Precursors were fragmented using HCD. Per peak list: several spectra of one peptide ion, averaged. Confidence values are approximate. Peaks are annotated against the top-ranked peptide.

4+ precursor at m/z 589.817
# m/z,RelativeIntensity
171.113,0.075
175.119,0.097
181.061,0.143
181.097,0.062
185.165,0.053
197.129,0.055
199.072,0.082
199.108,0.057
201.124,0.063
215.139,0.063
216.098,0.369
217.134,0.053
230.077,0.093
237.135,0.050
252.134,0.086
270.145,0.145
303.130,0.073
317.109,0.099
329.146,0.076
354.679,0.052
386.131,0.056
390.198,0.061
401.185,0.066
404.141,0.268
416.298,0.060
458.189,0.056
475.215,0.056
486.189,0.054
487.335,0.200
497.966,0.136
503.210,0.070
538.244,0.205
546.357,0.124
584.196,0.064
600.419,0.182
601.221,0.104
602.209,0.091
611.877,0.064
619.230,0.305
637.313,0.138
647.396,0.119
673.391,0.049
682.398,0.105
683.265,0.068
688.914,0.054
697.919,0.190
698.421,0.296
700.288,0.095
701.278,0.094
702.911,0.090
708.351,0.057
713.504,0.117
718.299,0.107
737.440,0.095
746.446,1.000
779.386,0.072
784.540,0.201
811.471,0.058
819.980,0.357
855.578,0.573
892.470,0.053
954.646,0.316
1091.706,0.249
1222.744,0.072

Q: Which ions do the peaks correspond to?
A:
- y3, 416.298
- y4, 487.335
- y5, 600.419
- y6, 713.504
- y7, 784.540
- y8, 855.578
- y9, 954.646
- y10, 1091.706
- y10^2, 546.357
- y11, 1222.744
- y11^2, 611.877
- y12^2, 647.396
- y13^2, 697.919
- y14^2, 746.446
- y14^3, 497.966
- y15^2, 819.980
- b2, 216.098
- b3, 303.130
- b6, 619.230
- b7, 718.299
- y13-H2O^2, 688.914
- y14-H2O^2, 737.440
- y15-NH3^2, 811.471
- b2-NH3, 199.072
- b6-H2O, 601.221
- b6-NH3, 602.209
- b7-H2O, 700.288
- b7-NH3, 701.278
- int VA, 171.113
- int PT-H2O, 181.097
- int PT, 199.108
- int ND, 230.077
- int HV, 237.135
- int PTA-H2O, 252.134
- int PTA, 270.145
- int SND, 317.109
- int NDV, 329.146
- int PTAM, 401.185
- int SSND, 404.141
- int PTAMH, 538.244
- int PTAMHV, 637.313
- y13^2 isotope, 698.421

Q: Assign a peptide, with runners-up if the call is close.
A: SQSSNDVFPTAMHVAALLALRK
Estimated confidence: 99%